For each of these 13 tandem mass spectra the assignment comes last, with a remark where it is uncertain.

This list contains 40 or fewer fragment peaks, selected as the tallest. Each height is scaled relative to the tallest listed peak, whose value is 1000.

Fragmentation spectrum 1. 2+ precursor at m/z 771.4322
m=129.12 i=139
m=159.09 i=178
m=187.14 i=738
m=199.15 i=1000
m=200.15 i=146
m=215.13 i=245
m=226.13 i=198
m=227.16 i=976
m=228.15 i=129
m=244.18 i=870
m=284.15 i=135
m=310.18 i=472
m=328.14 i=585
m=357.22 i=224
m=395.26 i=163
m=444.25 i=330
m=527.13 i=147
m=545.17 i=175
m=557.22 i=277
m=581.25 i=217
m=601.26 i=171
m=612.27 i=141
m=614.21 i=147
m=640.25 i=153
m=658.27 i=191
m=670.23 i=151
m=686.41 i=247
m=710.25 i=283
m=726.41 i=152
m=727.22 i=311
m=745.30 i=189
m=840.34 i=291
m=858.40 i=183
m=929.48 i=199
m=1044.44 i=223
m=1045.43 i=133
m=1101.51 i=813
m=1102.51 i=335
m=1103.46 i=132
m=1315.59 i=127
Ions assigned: 199.15 (a2) | 227.16 (b2) | 244.18 (y2) | 1101.51 (y10) | 328.14 (b3) | 310.18 (b3-H2O) | 1102.51 (y10 M+1) | 444.25 (y4) | 557.22 (y5) | 686.41 (y6) | 357.22 (y3) | 1044.44 (y9) | 929.48 (y8) | 226.13 (y2-H2O) | 658.27 (y12^2) | 159.09 (imm W) | 670.23 (b7) | 129.12 (y1-H2O) | 1045.43 (y9 M+1) | 1315.59 (y12)
Ranking: {"ILTLGN(deam)GWELSIPK": 0.98}
Monoisotopic mass: 1540.8501 Da; Mass error: -0.2 ppm; Residues whose order the peaks leave open: P13-K14

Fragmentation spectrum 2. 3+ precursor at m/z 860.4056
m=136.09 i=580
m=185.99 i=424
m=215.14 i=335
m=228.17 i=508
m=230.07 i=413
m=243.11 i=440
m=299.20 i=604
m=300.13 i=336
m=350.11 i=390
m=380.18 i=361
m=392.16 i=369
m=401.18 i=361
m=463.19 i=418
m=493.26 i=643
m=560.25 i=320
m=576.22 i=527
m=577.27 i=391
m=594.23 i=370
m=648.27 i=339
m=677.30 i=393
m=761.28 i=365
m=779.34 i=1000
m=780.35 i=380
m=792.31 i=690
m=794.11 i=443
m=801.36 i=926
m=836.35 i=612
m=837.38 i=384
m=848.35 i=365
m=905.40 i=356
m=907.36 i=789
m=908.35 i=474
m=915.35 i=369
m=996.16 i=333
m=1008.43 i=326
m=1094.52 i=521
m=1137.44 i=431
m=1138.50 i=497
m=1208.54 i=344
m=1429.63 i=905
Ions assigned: 779.34 (b8) | 907.36 (b10) | 493.26 (b5) | 836.35 (b9) | 136.09 (imm Y) | 576.22 (b6-H2O) | 908.35 (b10 M+1) | 1137.44 (b12) | 185.99 (b2) | 837.38 (b9 M+1) | 780.35 (b8 M+1) | 594.23 (b6) | 915.35 (b18^2) | 761.28 (b8-H2O) | 848.35 (b17-H2O^2 or y8-H2O) | 380.18 (b4) | 1208.54 (b13) | 1008.43 (b11)
Ranking: {"ANHGITGQGATEANN(deam)YIDYAINALS": 0.35, "ANHGITGQGATEANNYIDYAIN(deam)ALS": 0.30, "ANHGITGQGATEAN(deam)NYIDYAINALS": 0.25}

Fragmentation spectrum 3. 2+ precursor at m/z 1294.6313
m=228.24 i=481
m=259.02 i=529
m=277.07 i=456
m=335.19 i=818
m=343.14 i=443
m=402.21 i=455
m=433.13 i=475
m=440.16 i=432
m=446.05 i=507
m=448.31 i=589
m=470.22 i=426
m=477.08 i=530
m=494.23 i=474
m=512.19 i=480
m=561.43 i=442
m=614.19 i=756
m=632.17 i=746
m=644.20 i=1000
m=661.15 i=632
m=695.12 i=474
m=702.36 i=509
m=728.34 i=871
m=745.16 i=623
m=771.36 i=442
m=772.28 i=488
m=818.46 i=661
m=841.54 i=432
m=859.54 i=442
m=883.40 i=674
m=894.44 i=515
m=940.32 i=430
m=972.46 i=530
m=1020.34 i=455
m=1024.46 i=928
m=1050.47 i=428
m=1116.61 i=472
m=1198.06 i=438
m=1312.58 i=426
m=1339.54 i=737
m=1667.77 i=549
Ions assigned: 335.19 (y3) | 632.17 (y6) | 818.46 (y8) | 661.15 (b6-NH3) | 448.31 (y4) | 259.02 (b2-H2O) | 433.13 (b4-H2O) | 1116.61 (y11) | 277.07 (b2) | 561.43 (y5)
Ranking: {"M(ox)ESSLNFLTSEESAQVDAALLTSK selected as M+1": 0.90}
Monoisotopic mass: 2586.2371 Da; Residues whose order the peaks leave open: M1-E2, S3-S13, A14-V16, D17-A18, T22-K24

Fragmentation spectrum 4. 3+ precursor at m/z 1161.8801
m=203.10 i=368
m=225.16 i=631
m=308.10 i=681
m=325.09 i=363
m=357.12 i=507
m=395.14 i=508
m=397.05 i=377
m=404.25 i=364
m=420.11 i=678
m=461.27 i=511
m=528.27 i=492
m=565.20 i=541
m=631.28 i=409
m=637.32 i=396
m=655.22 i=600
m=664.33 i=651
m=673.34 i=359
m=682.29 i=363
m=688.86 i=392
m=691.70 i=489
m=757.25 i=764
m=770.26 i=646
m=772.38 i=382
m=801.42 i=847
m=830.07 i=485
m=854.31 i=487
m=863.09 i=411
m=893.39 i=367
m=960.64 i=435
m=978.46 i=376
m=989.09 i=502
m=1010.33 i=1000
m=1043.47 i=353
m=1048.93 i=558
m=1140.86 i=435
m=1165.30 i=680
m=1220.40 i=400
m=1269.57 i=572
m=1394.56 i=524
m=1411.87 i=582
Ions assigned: 308.10 (b3) | 664.33 (b7) | 770.26 (y8) | 655.22 (y7) | 1048.93 (b21^2) | 565.20 (b6) | 461.27 (y5) | 395.14 (b4) | 404.25 (y4)
Ranking: {"VAHSIGVSVEGELGC(cam)LGSLETGMGDKEDGHGAEGK selected as M+1": 0.90}
Monoisotopic mass: 3481.6090 Da; Residues whose order the peaks leave open: V1-H3, I5-G6, S8-T21, G22-E27, G29-H30, A32-K35

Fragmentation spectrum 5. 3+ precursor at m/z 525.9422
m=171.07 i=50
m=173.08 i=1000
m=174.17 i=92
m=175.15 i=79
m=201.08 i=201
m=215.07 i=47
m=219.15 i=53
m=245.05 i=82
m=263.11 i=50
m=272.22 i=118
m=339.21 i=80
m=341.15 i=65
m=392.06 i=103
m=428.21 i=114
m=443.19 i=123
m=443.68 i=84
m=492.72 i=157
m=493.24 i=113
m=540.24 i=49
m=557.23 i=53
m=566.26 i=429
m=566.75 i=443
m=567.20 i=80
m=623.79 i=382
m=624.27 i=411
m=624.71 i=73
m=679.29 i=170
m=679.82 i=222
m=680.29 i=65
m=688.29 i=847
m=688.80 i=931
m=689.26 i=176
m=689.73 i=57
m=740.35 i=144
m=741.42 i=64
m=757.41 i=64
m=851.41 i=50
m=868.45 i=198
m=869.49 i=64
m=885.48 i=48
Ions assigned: 173.08 (a2) | 688.80 (y11^2) | 566.75 (y9^2) | 624.27 (y10^2) | 201.08 (b2) | 868.45 (y7-NH3) | 679.29 (y11-H2O^2) | 492.72 (y8^2) | 740.35 (y6-NH3) | 443.19 (y7^2) | 272.22 (y2) | 428.21 (y3) | 869.49 (y7-NH3 M+1) | 741.42 (y6-NH3 M+1) | 757.41 (y6) | 557.23 (y4) | 540.24 (y4-NH3) | 885.48 (y7)
Ranking: {"SLEDFVQSLERPR": 0.99}
Monoisotopic mass: 1574.8053 Da; Mass error: -0.3 ppm; Termini: one end was not made by the enzyme; Residues whose order the peaks leave open: S1-L2, S8-L9, P12-R13

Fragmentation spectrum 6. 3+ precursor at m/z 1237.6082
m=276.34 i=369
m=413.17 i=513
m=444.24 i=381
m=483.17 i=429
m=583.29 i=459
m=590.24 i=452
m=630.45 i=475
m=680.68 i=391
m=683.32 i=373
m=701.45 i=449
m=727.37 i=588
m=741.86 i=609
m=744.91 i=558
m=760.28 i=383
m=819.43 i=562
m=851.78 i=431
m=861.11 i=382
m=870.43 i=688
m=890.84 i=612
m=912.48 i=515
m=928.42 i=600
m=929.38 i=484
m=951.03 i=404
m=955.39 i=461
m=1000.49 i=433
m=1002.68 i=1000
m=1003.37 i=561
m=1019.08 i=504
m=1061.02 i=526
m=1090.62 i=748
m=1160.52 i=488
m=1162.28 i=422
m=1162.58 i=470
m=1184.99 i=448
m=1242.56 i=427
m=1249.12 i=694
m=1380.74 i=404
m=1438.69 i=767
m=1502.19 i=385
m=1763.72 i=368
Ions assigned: 1002.68 (y9) | 912.48 (y18^2) | 1160.52 (y11) | 630.45 (y5) | 701.45 (y6) | 1380.74 (y13) | 276.34 (y2)
Ranking: {"ENC(cam)SNLNIAESQEWLVTNGIGGYASSTIAQLLTR selected as M+1": 0.20, "ENC(cam)SNLNIAESQEWLVTN(deam)GIGGYASSTIAQLLTR": 0.15, "EN(deam)C(cam)SNLNIAESQEWLVTNGIGGYASSTIAQLLTR": 0.10, "ENC(cam)SN(deam)LNIAESQEWLVTNGIGGYASSTIAQLLTR": 0.05}

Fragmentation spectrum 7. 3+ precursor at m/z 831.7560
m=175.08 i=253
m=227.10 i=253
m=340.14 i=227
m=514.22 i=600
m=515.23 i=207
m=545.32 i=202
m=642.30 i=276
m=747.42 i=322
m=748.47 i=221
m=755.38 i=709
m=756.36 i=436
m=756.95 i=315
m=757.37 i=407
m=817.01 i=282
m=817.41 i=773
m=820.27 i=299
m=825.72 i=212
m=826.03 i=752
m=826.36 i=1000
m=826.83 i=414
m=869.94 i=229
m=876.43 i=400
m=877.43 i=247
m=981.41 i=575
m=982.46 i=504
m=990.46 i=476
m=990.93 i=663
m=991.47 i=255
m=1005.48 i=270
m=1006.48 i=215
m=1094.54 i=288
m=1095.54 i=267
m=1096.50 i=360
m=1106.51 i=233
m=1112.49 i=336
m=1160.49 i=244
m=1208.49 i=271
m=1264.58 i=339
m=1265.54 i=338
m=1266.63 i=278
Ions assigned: no ion series assigned
Ranking: no confident match

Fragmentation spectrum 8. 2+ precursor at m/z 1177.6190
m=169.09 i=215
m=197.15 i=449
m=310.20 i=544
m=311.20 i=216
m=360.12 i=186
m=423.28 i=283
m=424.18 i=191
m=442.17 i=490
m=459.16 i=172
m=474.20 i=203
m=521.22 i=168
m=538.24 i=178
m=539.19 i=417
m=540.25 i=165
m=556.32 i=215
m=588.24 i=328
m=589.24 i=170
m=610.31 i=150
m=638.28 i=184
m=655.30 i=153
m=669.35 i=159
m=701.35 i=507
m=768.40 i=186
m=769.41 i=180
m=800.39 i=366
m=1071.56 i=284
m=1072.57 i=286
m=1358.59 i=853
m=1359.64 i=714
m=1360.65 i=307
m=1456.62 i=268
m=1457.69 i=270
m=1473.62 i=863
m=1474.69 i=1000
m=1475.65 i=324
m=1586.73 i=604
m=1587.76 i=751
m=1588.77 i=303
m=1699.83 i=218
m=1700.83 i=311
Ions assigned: 1473.62 (y14) | 1358.59 (y13) | 1359.64 (y13 M+1) | 1586.73 (y15) | 701.35 (y6) | 442.17 (b5-NH3) | 539.19 (b6-NH3) | 800.39 (y7) | 588.24 (y5) | 1071.56 (y10) | 1457.69 (y14-NH3 M+1) | 1456.62 (y14-NH3) | 1699.83 (y16) | 169.09 (b2-H2O) | 556.32 (b6) | 474.20 (y4) | 768.40 (b8) | 638.28 (b7-NH3) | 538.24 (b6-H2O) | 459.16 (b5) | 589.24 (y5 M+1) | 540.25 (b6-NH3 M+1) | 655.30 (b7)
Ranking: {"VSTGNPVIIN(deam)GTEGTIVLNANNR": 0.85}
Monoisotopic mass: 2353.2238 Da; Mass error: -0.1 ppm; Residues whose order the peaks leave open: V1-N5, G11-E13, G14-I16, A20-R23

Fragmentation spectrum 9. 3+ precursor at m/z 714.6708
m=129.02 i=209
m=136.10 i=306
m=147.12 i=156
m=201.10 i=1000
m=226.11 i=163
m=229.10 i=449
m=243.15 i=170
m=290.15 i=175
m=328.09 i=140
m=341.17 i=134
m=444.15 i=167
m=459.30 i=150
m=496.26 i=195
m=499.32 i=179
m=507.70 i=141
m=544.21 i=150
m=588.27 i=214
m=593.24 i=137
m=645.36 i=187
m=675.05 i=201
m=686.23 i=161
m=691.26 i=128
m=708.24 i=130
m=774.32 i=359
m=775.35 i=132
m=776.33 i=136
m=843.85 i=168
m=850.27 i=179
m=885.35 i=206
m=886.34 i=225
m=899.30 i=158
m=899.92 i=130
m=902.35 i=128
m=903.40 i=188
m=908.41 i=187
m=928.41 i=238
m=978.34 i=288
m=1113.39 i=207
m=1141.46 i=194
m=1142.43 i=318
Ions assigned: no ion series assigned
Ranking: no peptide assigned

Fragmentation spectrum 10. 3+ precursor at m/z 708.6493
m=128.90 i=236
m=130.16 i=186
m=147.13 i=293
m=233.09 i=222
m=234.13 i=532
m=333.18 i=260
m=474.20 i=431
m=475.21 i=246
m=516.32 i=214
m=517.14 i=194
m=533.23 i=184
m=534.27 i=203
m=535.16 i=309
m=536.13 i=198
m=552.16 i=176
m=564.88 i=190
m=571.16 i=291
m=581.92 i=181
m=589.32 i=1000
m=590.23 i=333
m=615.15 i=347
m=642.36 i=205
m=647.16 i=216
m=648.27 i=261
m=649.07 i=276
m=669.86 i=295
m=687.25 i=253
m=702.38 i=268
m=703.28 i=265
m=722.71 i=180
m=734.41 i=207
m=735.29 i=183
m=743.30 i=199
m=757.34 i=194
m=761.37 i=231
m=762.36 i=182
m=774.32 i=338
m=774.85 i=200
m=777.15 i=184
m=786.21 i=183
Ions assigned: 589.32 (y6) | 474.20 (y5) | 535.16 (b5-NH3) | 702.38 (y7) | 333.18 (b6^2) | 761.37 (b7-NH3) | 534.27 (b5-H2O) | 533.23 (b11^2) | 552.16 (b5)
Ranking: {"QGNDHLLGGDGDDQLN(deam)GGQGR": 0.85}
Monoisotopic mass: 2122.9264 Da; Mass error: -0.2 ppm; Residues whose order the peaks leave open: Q1-H5, L7-G11, D12-Q14, G17-R21

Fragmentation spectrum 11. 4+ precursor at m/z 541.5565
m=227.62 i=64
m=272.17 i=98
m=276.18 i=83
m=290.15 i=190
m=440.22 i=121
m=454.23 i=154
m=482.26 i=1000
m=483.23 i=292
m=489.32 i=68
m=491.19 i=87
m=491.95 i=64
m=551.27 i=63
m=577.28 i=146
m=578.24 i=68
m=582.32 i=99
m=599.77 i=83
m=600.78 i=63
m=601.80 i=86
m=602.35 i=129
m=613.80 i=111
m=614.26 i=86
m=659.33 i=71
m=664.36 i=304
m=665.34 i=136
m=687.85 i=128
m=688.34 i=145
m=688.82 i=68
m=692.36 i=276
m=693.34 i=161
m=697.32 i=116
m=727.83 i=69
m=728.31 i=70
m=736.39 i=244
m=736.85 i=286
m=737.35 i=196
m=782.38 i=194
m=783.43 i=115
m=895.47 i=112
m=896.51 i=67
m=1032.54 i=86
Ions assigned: 482.26 (b4) | 664.36 (y6-NH3 or a6) | 483.23 (b4 M+1) | 736.85 (y14^2) | 692.36 (b6) | 782.38 (y7) | 290.15 (b5^2) | 693.34 (b6 M+1) | 454.23 (a4) | 688.34 (y13^2) | 602.35 (y11^2) | 440.22 (y4) | 783.43 (y7 M+1) | 895.47 (y8) | 272.17 (b2) | 491.19 (y14^3) | 1032.54 (y9) | 659.33 (y12^2) | 896.51 (y8 M+1) | 551.27 (a5)
Ranking: {"DRPIPIPGN(deam)GLHITQLGHVK": 0.85}
Monoisotopic mass: 2162.1960 Da; Mass error: +0.4 ppm; Residues whose order the peaks leave open: D1-R2, P3-I4, G10-L11, T14-L16, G17-K20

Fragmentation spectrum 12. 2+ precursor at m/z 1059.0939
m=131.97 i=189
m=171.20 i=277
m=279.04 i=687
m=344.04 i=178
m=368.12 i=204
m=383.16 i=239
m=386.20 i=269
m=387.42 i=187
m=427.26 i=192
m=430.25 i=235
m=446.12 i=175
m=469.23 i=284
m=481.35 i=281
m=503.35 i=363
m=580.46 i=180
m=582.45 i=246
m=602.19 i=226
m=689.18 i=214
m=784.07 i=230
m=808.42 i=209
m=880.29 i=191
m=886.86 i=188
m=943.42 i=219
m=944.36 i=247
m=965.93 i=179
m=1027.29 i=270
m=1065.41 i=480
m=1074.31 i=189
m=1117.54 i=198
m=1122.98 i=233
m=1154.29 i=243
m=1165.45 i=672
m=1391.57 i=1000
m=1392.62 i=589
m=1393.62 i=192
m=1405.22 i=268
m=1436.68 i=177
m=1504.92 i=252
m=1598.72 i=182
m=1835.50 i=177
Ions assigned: 1391.57 (y15) | 1392.62 (y15 M+1) | 1065.41 (y11) | 481.35 (b6-H2O) | 1504.92 (y16) | 602.19 (y7-NH3)
Ranking: {"ISGGLALIGAVVAEFVAGTGGTR selected as M+1": 0.60}

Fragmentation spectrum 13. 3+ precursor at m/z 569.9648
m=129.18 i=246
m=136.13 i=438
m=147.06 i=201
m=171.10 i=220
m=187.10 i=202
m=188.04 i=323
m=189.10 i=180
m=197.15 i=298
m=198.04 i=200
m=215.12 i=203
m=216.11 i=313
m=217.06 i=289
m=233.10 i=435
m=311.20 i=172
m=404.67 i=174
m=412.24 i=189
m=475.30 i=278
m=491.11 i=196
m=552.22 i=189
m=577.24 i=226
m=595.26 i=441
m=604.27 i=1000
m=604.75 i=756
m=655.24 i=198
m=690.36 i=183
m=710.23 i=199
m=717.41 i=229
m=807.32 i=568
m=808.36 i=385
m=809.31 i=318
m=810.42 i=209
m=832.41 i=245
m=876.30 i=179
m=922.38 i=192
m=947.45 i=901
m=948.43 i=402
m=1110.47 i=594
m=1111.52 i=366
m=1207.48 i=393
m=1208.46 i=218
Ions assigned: 947.45 (y8) | 604.75 (y10^2) | 1110.47 (y9) | 136.13 (imm Y) | 948.43 (y8 M+1) | 1207.48 (y10) | 1111.52 (y9 M+1) | 188.04 (a2) | 216.11 (b2) | 475.30 (y4) | 832.41 (y7) | 717.41 (y6) | 1208.46 (y10 M+1) | 147.06 (y1) | 412.24 (b4-H2O) | 690.36 (y12^2) | 876.30 (b8) | 311.20 (b3-H2O)
Ranking: {"NTLTAPYN(deam)DLETVKK": 0.98}
Monoisotopic mass: 1706.8727 Da; Mass error: -0.1 ppm; Residues whose order the peaks leave open: N1-T2, T4-A5, L10-E11, T12-K14

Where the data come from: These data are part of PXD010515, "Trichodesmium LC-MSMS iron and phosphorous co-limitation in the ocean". Source species: Trichodesmium erythraeum IMS101. The sample: strain: IMS101. Proteins were subjected to digestion with trypsin. Instrument of acquisition: Orbitrap Fusion. Fragment masses are of low resolution, good to about 0.5 m/z.